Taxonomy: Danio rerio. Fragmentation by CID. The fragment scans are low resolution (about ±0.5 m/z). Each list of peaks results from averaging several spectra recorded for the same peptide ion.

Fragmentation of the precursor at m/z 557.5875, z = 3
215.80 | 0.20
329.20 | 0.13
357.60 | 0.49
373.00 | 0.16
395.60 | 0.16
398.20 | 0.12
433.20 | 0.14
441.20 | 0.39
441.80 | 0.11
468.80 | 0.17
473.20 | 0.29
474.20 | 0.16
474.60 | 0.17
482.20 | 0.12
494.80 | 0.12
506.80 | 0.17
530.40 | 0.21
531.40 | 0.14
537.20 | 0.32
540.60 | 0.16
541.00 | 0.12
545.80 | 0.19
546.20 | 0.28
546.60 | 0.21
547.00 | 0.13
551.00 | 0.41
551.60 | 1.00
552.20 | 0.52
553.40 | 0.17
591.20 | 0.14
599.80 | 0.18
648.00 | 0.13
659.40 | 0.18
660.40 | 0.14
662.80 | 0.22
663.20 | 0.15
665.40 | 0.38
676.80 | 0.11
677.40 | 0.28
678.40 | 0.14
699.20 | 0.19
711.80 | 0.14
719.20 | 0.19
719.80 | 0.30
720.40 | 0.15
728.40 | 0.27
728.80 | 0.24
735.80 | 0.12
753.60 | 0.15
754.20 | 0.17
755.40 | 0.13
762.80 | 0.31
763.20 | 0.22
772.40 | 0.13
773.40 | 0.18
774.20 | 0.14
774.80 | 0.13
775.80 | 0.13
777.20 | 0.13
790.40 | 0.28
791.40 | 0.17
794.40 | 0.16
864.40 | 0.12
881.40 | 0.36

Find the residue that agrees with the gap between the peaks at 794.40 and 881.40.
Delta = 87.00; match: serine (S) (residue mass 87.03).

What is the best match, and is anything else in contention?
* SQLGSWMSEQDFQK	99%

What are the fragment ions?
329.20 is b3, 395.60 is b7++, 441.20 is y7++, 473.20 is b5, 506.80 is y8++, 537.20 is y4, 551.60 is precursor-H2O+++, 599.80 is y9++, 659.40 is b6, 665.40 is y5, 728.40 is y12++, 762.80 is b13++, 790.40 is b7, 791.40 is b7 isotope, 794.40 is y6, 881.40 is y7

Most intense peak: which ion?
The ion precursor-H2O+++ accounts for m/z 551.60: the whole peptide after loss of water.

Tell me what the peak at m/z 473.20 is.
What appears at m/z 473.20 is b5, namely the first 5 residues (SQLGS), charge 1+.